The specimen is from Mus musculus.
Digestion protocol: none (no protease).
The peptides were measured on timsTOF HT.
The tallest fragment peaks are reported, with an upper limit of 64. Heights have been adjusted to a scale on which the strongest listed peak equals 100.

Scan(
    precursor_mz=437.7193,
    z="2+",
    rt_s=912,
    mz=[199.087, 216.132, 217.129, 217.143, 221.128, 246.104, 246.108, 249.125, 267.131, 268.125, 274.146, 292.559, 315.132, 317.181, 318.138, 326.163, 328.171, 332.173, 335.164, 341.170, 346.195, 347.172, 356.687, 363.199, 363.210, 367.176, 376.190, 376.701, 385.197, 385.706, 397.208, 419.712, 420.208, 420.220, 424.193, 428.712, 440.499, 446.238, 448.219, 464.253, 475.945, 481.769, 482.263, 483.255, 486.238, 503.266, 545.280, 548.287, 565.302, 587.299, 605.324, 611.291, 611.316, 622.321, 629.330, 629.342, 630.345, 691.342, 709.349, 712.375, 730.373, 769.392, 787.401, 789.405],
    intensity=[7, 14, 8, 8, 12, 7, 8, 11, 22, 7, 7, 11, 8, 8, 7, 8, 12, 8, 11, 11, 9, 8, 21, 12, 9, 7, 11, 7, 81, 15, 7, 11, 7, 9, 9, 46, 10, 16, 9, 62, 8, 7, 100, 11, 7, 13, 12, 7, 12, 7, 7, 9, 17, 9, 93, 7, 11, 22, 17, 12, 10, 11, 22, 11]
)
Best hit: SGTFSKTF
Posterior probability: 99%
Molecular formula: C40H59N9O13
Calculated mass: 873.4232 Da
Error: +0.9 ppm
Matched intensity: 57%
Backbone bonds with an ion: 6 of 7
Measured neutral mass: 873.424 Da
Fragment matches: y4 = 482.26, y5 = 629.33, y7-H2O^2 = 385.20, y4-H2O = 464.25, precursor-H2O^2 = 428.71, y7 = 787.40, b7-H2O = 691.34, y2 = 267.13, y6-H2O^2 = 356.69, y5-H2O = 611.32, b7 = 709.35, internal SK = 216.13, y6-H2O = 712.38, y2-H2O = 249.13, y7-H2O = 769.39, y6 = 730.37, b3 = 246.11, internal SKT = 317.18